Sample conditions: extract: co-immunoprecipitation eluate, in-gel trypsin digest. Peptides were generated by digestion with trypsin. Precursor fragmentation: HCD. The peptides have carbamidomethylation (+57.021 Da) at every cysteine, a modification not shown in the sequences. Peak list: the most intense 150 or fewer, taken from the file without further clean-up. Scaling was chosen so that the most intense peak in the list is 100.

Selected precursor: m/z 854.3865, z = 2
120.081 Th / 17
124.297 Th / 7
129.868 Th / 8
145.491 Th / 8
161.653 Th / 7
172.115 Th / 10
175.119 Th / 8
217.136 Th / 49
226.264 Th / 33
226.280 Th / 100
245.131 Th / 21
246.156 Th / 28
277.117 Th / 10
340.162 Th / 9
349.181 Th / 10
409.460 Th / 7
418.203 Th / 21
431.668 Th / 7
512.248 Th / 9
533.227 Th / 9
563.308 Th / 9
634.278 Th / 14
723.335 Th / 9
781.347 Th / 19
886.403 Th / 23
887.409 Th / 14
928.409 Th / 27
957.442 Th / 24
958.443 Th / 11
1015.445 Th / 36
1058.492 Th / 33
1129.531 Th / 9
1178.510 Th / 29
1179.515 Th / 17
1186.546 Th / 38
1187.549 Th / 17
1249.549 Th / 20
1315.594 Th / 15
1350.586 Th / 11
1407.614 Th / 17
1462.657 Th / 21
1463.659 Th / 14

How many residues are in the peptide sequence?
It has 17 residues.

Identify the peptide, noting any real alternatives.
  AGATGTAYSFFTN(+0.98)GDAR	99%

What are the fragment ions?
imm(F) 120.081, y1 175.119, y2 246.156, b5-H2O 340.162, y4 418.203, b7-H2O 512.248, y5 533.227, y6 634.278, y7 781.347, y8 928.409, y9 1015.445, y10 1178.510, y10 M+1 1179.515, y11 1249.549, y12 1350.586, y13 1407.614